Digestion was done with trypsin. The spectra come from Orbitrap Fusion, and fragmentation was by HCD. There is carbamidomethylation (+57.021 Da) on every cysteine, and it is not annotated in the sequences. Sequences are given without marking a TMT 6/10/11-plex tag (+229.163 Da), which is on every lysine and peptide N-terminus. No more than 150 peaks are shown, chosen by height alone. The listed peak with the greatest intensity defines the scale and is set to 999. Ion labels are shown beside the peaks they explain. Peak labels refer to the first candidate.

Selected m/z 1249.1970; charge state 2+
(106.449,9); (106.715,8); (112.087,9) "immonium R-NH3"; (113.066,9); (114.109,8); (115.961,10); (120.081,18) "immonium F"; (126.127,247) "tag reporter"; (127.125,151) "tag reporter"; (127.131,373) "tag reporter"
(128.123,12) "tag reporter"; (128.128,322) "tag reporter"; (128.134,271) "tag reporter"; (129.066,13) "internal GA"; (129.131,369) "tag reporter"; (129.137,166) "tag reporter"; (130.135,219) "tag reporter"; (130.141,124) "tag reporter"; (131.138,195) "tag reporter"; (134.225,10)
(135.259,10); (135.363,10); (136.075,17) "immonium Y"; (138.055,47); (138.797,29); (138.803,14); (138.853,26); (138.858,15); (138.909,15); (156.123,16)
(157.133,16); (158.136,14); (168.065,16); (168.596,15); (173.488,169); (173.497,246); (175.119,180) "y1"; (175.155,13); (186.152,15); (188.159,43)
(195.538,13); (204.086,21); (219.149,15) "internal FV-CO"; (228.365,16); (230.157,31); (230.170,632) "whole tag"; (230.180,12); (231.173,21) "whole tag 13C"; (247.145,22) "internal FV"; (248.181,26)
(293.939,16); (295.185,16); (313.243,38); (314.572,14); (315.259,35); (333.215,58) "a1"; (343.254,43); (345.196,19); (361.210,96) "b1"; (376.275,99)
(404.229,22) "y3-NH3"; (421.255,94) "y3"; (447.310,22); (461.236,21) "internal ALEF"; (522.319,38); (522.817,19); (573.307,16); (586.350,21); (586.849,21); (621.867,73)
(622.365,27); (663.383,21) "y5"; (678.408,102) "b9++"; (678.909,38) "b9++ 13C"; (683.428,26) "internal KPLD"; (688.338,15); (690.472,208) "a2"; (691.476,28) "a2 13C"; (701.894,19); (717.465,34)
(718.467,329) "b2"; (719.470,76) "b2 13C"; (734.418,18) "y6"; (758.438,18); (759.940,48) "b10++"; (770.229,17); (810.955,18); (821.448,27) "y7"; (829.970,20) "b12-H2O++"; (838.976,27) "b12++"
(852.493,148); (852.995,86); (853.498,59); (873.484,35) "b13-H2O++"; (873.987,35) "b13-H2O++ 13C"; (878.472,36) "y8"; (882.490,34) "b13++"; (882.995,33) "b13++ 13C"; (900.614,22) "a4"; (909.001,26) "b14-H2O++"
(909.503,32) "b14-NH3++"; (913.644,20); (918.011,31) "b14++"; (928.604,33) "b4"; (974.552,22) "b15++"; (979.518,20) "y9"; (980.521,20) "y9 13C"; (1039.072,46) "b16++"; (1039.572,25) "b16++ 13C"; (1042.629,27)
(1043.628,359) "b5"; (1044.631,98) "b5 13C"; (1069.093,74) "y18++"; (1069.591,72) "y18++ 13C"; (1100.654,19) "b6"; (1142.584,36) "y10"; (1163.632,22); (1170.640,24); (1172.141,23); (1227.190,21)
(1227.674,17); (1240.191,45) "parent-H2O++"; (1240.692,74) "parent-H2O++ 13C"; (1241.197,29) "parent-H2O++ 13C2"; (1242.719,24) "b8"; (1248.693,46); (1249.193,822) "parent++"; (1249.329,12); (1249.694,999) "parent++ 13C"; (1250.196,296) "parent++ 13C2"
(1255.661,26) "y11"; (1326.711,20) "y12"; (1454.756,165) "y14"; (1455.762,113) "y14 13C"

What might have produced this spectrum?
MKPLDGAALYTGSALEFVR, 0.99